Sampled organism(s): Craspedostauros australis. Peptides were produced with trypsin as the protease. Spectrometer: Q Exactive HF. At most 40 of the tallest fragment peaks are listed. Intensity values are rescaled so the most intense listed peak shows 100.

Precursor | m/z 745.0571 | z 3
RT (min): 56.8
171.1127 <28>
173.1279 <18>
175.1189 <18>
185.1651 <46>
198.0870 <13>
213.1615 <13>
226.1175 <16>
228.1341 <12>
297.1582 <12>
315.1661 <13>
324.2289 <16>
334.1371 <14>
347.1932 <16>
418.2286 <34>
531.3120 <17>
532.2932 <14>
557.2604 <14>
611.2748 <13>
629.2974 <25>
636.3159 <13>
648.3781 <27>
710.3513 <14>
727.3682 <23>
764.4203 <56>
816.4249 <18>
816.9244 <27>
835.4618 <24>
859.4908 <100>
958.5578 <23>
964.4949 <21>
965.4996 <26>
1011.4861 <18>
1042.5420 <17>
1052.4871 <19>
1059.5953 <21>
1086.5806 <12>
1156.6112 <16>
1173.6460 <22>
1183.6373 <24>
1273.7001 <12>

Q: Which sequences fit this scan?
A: AVGSAQNVSM(ox)VNTVLNTIAAEK
Estimated confidence: 0.99

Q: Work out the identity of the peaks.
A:
859.4908	y8
185.1651	internal VL-CO
418.2286	y4
171.1127	b2
727.3682	b8
958.5578	y9
1173.6460	y11
1059.5953	y10
531.3120	y5
347.1932	y3
1156.6112	y11-NH3
710.3513	b8-NH3
315.1661	b4
213.1615	internal VL
611.2748	b7-NH3
228.1341	b3
297.1582	b4-H2O

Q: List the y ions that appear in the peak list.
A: y3, y4, y5, y8, y9, y10 and y11.

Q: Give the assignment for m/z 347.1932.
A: The m/z 347.1932 peak is y3, meaning the last 3 residues (AEK), charge 1+.